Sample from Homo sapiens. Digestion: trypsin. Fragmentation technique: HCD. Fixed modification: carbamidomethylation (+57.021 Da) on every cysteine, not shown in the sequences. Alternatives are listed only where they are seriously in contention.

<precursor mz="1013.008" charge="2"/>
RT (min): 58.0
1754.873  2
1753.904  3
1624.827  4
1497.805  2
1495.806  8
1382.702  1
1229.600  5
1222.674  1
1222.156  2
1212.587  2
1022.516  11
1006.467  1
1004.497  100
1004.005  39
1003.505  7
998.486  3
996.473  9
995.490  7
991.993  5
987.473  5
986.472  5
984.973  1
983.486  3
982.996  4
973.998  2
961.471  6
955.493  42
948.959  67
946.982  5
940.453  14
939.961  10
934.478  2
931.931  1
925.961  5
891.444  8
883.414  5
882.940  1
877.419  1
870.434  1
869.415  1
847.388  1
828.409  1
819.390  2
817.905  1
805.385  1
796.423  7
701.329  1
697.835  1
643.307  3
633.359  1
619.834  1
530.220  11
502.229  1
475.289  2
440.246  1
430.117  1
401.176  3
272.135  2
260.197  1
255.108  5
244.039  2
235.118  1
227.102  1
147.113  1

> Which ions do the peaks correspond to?
147.113 → y1
227.102 → internal PE
255.108 → b2-NH3
260.197 → y2
272.135 → b2
401.176 → b3
475.289 → y4
502.229 → a4
530.220 → b4
633.359 → y6
643.307 → b5
796.423 → y7
819.390 → b14(2+)
847.388 → b7
883.414 → b15(2+)
939.961 → b16(2+)
946.982 → y16-NH3(2+)
955.493 → y16(2+)
986.472 → b8-NH3
987.473 → b8-NH3 isotope
1003.505 → b8
1004.005 → prec-H2O(2+)
1004.497 → prec-NH3(2+)
1022.516 → y9
1212.587 → b10-NH3
1229.600 → b10
1382.702 → y12
1495.806 → y13
1624.827 → y14
1753.904 → y15

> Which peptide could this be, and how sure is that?
N[Deamidated]REELGFRPEYSASQLK (confidence 0.99)

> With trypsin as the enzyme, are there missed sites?
Cleavage did not occur after R2; the total is 1.